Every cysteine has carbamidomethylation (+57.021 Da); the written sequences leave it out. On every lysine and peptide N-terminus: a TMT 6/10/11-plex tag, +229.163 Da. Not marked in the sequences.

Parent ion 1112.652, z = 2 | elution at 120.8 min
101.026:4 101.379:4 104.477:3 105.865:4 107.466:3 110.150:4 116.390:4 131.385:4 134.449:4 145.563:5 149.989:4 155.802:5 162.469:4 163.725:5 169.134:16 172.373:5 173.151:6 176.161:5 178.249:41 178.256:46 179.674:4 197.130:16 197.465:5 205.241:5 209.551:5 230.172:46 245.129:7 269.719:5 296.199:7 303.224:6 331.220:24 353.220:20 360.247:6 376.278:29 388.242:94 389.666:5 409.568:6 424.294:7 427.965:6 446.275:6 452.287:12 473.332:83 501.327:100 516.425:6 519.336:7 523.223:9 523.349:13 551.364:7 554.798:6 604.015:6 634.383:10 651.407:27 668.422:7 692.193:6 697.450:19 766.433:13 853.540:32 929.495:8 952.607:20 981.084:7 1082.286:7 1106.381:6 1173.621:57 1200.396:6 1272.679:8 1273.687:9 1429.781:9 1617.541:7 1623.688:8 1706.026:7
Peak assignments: 169.13 [internal PV-CO], 197.13 [internal PV], 230.17 [cleaved tag], 245.13 [internal PF], 296.20 [internal PVV], 303.22 [a1+], 331.22 [b1+], 353.22 [internal PVVG], 360.25 [a2+], 376.28 [y1+], 388.24 [b2+], 452.29 [internal PVVGV], 473.33 [a3+], 501.33 [b3+], 523.22 [internal PFYD], 523.35 [y2+], 634.38 [y3-NH3+], 651.41 [y3+], 697.45 [b5+], 766.43 [y4+], 853.54 [b7+], 929.50 [y5+], 952.61 [b8+], 1173.62 [y7+]
Sequence: TGIPVVGVVPFYDQFK [confident, 99%]
Formula: C102[13C]8H168N20[15N]2O26
Calculated monoisotopic mass: 2223.2709 Da
Cleavages seen: 12 of 15
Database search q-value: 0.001
Organism: Desulfitobacterium hafniense
Residues the ladder does not order: P4-V5, V6-G7, P10-F11

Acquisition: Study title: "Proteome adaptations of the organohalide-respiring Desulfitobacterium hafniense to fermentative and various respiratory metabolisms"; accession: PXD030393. Taxon: Desulfitobacterium hafniense DCB-2. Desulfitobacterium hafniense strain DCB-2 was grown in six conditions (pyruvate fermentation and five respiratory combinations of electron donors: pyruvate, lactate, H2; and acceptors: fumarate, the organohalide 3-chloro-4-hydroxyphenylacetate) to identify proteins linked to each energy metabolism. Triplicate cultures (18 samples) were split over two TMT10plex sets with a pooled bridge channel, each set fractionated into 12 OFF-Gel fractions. The sample: strain: DCB-2; material: cells; extract: OFF-Gel peptide fraction; fraction: 07. Digestion protease: trypsin. Tandem mass spectra were obtained on Orbitrap Fusion Lumos by means of HCD fragmentation.